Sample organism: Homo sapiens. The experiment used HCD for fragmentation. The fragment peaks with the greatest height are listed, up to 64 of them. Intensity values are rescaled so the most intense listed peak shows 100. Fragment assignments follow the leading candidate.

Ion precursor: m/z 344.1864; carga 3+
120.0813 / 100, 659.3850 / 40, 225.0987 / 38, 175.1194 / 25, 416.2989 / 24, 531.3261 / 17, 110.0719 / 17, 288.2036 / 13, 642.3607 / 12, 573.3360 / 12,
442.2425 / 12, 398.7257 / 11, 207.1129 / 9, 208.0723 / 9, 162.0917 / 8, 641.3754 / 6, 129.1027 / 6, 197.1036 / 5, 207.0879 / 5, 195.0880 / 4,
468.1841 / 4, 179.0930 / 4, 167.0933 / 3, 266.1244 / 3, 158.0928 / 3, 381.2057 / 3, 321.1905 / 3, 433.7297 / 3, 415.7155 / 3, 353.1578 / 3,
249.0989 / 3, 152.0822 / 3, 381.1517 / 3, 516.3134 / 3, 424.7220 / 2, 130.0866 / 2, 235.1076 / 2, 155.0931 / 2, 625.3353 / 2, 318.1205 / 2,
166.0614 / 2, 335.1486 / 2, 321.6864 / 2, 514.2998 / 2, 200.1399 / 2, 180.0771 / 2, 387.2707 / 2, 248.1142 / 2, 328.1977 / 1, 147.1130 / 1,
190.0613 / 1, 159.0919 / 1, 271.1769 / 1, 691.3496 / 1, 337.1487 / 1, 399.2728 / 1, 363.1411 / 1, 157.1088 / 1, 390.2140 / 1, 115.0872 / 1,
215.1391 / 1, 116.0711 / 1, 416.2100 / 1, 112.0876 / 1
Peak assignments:
  110.0719 imm H
  112.0876 imm R-17
  120.0813 imm F
  157.1088 y1-18
  158.0928 y1-17
  175.1194 y1
  197.1036 int. SH-28
  200.1399 y3-17^2+
  207.0879 int. SH-18
  207.1129 a2
  225.0987 int. SH
  235.1076 b2
  266.1244 int. HQ
  271.1769 y2-17
  288.2036 y2
  321.1905 y5-18^2+
  321.6864 y5-17^2+
  335.1486 int. SHQ-18
  353.1578 int. SHQ
  381.1517 int. HQD
  390.2140 y6-17^2+
  398.7257 y6^2+
  399.2728 y3-17
  416.2989 y3
  433.7297 y7-17^2+
  442.2425 y7^2+
  468.1841 int. SHQD
  514.2998 y4-17
  531.3261 y4
  641.3754 y5-18
  642.3607 y5-17
  659.3850 y5
Candidate: FSHQDKLR
Conf.: near certain
Other candidates: none
Elemental formula: C45H71N15O13
Calculated mass: 1029.5356 Da
Error: +1.7 ppm
Matched intensity: 80%
Protein match: Putative HERC2-like protein 3 (HERC2P3, Q9BVR0)
Protein positions: 1046-1053
Precursor neutral mass: 1029.537 Da